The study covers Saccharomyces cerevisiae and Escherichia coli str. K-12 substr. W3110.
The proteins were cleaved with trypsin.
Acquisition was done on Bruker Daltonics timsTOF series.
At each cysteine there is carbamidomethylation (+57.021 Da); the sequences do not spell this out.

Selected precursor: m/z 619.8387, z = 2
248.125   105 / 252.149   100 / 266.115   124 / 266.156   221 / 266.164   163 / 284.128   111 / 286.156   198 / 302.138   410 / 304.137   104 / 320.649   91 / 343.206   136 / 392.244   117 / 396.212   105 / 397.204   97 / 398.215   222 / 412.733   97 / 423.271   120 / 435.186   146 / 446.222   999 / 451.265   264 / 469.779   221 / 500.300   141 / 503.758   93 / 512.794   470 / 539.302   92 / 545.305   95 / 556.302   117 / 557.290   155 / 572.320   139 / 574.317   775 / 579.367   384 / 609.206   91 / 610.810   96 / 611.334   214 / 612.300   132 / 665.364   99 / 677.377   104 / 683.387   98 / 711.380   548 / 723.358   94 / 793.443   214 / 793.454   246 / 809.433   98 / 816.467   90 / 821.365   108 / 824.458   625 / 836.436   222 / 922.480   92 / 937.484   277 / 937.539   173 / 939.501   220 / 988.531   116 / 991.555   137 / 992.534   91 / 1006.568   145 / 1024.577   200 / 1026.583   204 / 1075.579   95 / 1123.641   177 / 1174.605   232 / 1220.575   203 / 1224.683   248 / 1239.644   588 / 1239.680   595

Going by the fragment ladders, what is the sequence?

The precursor m/z of 619.8387 at charge 2+ translates to a neutral mass of 1237.663 Da.

Here is the y series, read from the C-terminus and starting from water plus a proton (19.018):
y2 248.125: +229.107 = a gap consistent with Q + T
y4 446.222: +198.097 = a gap consistent with P + T
y5 574.317: +128.095 = K
y6 711.380: +137.063 = H
y7 824.458: +113.078 = L/I
y8 937.539: +113.081 = L/I
y9 1024.577: +87.038 = S
y10 1123.641: +99.064 = V
From the last y ion up to MH+: 115.03 = D

b series | from N-terminus | start H+ (1.007):
b? 302.138: +301.131 = an unread stretch
b? 665.364: +363.226 = an unread stretch
b? 793.454: +128.090 = K
b? 991.555: +198.101 = a gap consistent with P + T
From the final b ion to the whole peptide (MH+ minus water): 229.10 = a gap consistent with Q + T

These steps get as far as DVSLLHK[198.101 Da][229.107 Da], leaving the gaps open. Any L could be I.

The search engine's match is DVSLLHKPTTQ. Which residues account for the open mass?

PT weighs 198.100, for the gap of 198.101.
TQ weighs 229.106, for the gap of 229.107.
Its calculated mass is 1237.667 Da, and the precursor gives 1237.663.

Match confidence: 0.99
Explained peaks:
mz,ion
248.125,y2 +TQ
446.222,y4 +PT
574.317,y5 +K
711.380,y6 +H
824.458,y7 +L
412.733,y7²⁺
937.539,y8 +L
1024.577,y9 +S
512.794,y9²⁺
1123.641,y10 +V
302.138,b3 +DVS
665.364,b6 +LLH
793.454,b7 +K
991.555,b9 +PT
556.302,y5-H2O
557.290,y5-NH3
1006.568,y9-H2O
284.128,b3-H2O
397.204,b4-H2O
1075.579,b10-NH3
611.334,precursor-NH3²⁺
451.265,internal SLLH